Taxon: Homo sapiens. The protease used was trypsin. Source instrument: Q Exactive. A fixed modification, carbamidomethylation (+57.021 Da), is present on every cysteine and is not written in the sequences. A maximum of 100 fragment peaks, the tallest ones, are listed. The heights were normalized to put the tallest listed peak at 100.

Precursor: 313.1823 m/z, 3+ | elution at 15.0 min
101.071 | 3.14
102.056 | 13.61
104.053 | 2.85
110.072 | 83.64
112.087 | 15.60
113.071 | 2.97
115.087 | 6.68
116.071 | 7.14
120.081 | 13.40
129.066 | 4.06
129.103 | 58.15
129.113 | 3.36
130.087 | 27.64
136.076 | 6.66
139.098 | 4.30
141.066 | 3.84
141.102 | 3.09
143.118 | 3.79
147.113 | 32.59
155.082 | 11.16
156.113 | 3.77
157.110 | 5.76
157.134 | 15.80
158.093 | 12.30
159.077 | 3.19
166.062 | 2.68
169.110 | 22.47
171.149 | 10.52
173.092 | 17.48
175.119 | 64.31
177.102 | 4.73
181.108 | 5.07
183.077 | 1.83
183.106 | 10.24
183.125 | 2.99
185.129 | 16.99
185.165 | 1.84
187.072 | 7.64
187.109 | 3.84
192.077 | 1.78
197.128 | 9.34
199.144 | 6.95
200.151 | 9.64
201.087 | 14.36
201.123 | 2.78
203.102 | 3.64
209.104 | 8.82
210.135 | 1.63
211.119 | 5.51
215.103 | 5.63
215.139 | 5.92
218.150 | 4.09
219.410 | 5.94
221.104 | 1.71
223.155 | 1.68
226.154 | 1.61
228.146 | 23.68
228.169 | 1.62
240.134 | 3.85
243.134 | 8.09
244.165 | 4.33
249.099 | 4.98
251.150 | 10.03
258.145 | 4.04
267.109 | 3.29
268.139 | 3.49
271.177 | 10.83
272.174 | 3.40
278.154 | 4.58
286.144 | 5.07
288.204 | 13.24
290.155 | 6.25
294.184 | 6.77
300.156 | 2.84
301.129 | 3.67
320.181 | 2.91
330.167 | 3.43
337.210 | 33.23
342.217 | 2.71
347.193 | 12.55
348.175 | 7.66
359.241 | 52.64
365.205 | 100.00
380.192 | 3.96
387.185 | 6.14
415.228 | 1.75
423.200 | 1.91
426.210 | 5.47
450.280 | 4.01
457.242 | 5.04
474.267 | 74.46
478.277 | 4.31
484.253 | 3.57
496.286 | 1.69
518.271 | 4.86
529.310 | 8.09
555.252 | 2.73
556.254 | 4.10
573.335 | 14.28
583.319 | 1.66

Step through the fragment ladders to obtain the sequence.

The precursor is at m/z 313.1823, its charge is 3+, and its neutral mass is 936.525 Da.

Stepping through the y ions from the C-terminus, beginning from water plus a proton (19.018):
y1 175.119: +156.101 = R
y2 288.204: +113.085 = L/I
y3 359.241: +71.037 = A
y4 474.267: +115.026 = D
y5 573.335: +99.068 = V
From the final y ion to the whole peptide (MH+): 364.20 = a gap, not read here

The b series is read from the N-terminus and starts from a proton (1.007):
b2 228.146: +227.139 = a gap that may be A + R, or L/I + N, or Q + V (this step gives no order)
b3 365.205: +137.059 = H

Together the steps give <227.139>HVDALR, with each open stretch written as its mass. Each L may be isoleucine.

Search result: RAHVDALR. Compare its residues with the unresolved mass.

227.139 Da is RA, whose residues add up to 227.138.
Whole peptide: calculated 936.525 Da, measured 936.525.

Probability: 99%
Ion assignments: imm H 110.072; imm R-NH3 112.087; a1 129.113; y1-H2O 157.110; AL-CO internal 157.134; y1-NH3 158.093; DA-CO internal 159.077; y1 175.119; AH-CO internal 181.108; b3(2+) 183.106; AL internal 185.129; DA internal 187.072; VD-CO internal 187.109; a2 200.151; AH internal 209.104; b2-H2O 210.135; b2-NH3 211.119; VD internal 215.103; b2 228.146; y2-NH3 271.177; y2 288.204; b5(2+) 290.155; DAL internal 300.156; a3 337.210; y3-NH3 342.217; b3-H2O 347.193; b3-NH3 348.175; y3 359.241; b3 365.205; AHVD internal 423.200; y4-NH3 457.242; y4 474.267; y5 573.335